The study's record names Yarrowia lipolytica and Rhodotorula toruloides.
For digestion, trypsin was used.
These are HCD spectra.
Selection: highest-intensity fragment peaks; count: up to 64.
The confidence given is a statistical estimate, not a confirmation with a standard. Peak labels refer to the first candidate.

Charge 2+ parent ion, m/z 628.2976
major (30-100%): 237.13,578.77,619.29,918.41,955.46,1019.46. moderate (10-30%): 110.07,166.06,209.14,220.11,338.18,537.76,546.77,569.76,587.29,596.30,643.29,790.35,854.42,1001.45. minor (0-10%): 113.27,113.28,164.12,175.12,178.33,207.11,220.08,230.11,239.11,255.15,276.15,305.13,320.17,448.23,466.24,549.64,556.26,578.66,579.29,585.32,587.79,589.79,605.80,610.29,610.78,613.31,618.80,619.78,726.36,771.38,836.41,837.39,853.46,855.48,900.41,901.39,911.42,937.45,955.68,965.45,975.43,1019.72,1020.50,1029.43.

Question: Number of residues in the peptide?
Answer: Its length is 10 residues.

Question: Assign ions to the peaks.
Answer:
- 110.07: immonium H
- 175.12: y1
- 209.14: a2
- 230.11: internal TQ
- 237.13: b2
- 239.11: internal HT
- 320.17: b3-H2O
- 338.18: b3
- 448.23: b4-H2O
- 466.24: b4
- 546.77: y9-CH4SO++
- 556.26: y4
- 569.76: y9-H2O++
- 578.77: y9++
- 579.29: y5-CH4SO
- 585.32: a5
- 596.30: precursor-CH4SO++
- 613.31: b5
- 619.29: precursor-H2O++
- 619.78: precursor-NH3++
- 643.29: y5
- 726.36: y6-CH4SO
- 771.38: b7
- 790.35: y6
- 854.42: y7-CH4SO
- 900.41: b8-H2O
- 901.39: b8-NH3
- 918.41: b8
- 955.46: y8-CH4SO
- 1001.45: y8-H2O
- 1019.46: y8

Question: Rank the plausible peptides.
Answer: VHTQFSAM[+15.9949]YR (secure, 99%)

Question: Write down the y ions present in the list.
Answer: y1, y4, y5, y6, y8 and y9.

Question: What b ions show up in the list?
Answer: b2, b3, b4, b5, b7 and b8.